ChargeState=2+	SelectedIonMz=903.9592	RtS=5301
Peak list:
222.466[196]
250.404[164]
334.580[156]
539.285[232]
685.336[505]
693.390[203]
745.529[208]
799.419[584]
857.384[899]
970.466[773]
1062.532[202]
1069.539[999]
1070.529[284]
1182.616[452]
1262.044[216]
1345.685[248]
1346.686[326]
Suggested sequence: LGYQYIVIGDHSQSAR, 90%
Modified residues: none
Chemical formula: C80H123N23O25
Precursor mass error: -1.2 ppm
Matched intensity: 63%
Backbone bonds with an ion: 7 of 15
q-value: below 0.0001
Neutral mass: 1805.904 Da
Fragment ions:
- 685.336: y_6
- 857.384: y_8
- 970.466: y_9
- 1069.539: y_10
- 1182.616: y_11
- 1345.685: y_12
- 1346.686: b_12

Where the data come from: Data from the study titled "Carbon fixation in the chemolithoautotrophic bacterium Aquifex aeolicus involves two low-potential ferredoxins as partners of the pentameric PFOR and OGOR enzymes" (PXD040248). This one is from Aquifex aeolicus. The sample: strain: VF5; material: cells; medium: SME mineral medium with H2/CO2 and thiosulfate; time: late exponential phase; extract: soluble fraction. The sample was digested using trypsin. Spectra from Q Exactive, fragmentation method HCD.